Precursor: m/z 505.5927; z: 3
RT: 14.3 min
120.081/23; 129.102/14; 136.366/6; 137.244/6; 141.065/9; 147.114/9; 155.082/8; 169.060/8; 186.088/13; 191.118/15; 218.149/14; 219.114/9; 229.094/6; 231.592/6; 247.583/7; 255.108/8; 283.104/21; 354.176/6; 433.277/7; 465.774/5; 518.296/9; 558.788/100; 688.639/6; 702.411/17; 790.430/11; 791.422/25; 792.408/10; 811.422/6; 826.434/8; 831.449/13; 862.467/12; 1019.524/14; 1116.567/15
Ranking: {"ANGGVPGMEAINKEK": "confident, 99%"}
Formula: C63H107N19O22S
Monoisotopic mass: 1513.7559 Da
Precursor mass error: +0.3 ppm
Intensity explained: 56%
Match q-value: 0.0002
Taxon: Eubacterium maltosivorans
Observed mass: 1513.756 Da
Order not shown by the fragments: A1-N2, G3-V5, G7-M8, A10-I11, N12-E14
Matched peaks:
- y10(2+), 558.788
- b4-17, 283.104
- y6, 702.411
- y10, 1116.567
- y9, 1019.524
- y1-18, 129.102
- y7, 831.449
- b2, 186.088
- y4, 518.296
- y1, 147.114
- b2-17, 169.060
- internal-PG, 155.082
- internal-NGG, 229.094

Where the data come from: Origin (species): Eubacterium maltosivorans. For digestion, trypsin was used. Instrument: Orbitrap Exploris 480, HCD.